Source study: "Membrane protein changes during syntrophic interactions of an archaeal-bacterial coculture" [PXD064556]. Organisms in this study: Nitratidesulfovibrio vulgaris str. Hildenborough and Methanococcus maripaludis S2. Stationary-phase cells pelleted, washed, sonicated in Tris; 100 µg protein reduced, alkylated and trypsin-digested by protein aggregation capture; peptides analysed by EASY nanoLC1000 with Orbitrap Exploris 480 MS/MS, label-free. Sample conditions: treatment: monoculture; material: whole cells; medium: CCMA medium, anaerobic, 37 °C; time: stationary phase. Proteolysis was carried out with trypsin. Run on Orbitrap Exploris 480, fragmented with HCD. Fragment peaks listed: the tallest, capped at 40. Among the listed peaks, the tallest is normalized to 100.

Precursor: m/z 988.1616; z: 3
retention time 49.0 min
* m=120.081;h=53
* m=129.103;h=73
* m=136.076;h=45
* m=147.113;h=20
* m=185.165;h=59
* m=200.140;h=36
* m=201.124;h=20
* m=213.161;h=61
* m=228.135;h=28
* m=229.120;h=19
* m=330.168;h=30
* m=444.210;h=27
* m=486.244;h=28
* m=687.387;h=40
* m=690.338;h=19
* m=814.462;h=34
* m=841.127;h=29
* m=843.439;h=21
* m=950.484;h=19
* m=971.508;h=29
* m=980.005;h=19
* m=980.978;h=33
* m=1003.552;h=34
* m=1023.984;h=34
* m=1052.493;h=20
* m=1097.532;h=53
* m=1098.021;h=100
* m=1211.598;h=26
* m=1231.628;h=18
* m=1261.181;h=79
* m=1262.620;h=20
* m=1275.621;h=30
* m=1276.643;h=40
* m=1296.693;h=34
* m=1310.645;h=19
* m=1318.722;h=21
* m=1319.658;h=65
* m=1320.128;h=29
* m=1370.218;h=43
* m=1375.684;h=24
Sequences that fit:
1) VLLDTNIFSSFEDYSDISGKLNELSR: 60%
Measured neutral mass: 2961.463 Da
Ions assigned: 1318.722 is y12; 1023.984 is y18 2+; 1097.532 is y19 2+; 1375.684 is y24 2+; 213.161 is b2; 1003.552 is b9; 185.165 is a2; 330.168 is internal-LDT; 444.210 is internal-LDTN; 120.081 is Imm-F; 136.076 is Imm-Y